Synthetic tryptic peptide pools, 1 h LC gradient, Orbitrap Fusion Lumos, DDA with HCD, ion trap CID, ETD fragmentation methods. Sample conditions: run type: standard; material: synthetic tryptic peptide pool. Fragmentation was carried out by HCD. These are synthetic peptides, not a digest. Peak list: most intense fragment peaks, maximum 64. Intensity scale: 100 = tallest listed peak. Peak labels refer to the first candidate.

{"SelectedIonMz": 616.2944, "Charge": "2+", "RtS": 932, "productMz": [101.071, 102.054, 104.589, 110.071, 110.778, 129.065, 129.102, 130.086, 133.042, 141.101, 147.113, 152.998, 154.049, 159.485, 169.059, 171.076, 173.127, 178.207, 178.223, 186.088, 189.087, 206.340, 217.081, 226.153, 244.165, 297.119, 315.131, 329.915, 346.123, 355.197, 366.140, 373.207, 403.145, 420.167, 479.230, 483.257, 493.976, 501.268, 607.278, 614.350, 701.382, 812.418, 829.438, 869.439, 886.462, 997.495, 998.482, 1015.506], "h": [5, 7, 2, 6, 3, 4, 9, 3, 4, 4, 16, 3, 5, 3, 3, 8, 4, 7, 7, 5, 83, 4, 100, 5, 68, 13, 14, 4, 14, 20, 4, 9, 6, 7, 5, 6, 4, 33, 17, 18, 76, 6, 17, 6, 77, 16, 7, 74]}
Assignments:
b2	217.081
a2	189.087
y8	886.462
y6	701.382
y9	1015.506
y2	244.165
y4	501.268
y3-18	355.197
y5	614.350
y7	829.438
y1	147.113
y9-18	997.495
int EGQ	315.131
b3	346.123
int EGQ-18	297.119
y1-18	129.102
y3	373.207
y9-17	998.482
imm. E	102.054
b4	403.145
y7-17	812.418
y4-18	483.257
y8-17	869.439
int GQ	186.088
imm. Q	101.071
y2-18	226.153
y1-17	130.086
Rank 1: SEEGQSIQEPK, probability 0.99
Modified residues: none
Elemental formula: C50H82N14O22
Calculated monoisotopic mass: 1230.5728 Da
Explained intensity: 87%
Backbone bonds with an ion: 9 of 10
Observed mass: 1230.574 Da
Cleavage: one end was not made by the enzyme
Stretches of unproven order: S1-E2